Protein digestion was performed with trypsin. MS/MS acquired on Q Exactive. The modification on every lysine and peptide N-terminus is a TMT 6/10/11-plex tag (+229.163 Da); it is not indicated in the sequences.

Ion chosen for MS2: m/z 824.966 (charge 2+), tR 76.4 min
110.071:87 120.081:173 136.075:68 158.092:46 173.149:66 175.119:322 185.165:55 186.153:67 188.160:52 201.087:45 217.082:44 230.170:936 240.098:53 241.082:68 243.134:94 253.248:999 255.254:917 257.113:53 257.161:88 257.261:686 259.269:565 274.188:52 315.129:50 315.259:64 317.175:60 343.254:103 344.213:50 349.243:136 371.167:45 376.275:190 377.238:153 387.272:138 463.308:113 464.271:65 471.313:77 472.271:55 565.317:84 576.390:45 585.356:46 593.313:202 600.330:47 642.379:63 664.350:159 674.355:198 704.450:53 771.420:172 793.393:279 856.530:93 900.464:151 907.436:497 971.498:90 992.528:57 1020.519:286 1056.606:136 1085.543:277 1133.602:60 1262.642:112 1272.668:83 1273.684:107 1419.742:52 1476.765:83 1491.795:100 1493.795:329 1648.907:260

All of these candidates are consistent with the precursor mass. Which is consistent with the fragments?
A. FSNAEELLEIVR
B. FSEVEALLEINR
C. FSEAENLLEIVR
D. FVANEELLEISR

Answer: C

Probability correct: 90%
Assignments: 120.081 = imm(F); 158.092 = y1-NH3; 175.119 = y1; 230.170 = tag ion; 257.161 = y2-NH3; 274.188 = y2; 315.129 = internal AEN; 349.243 = a1; 377.238 = b1; 387.272 = y3; 464.271 = b2; 565.317 = a3; 593.313 = b3; 664.350 = b4; 793.393 = b5; 856.530 = y7; 907.436 = b6; 992.528 = a7; 1020.519 = b7; 1056.606 = y9; 1133.602 = b8; 1262.642 = b9; 1272.668 = y11; 1648.907 = parent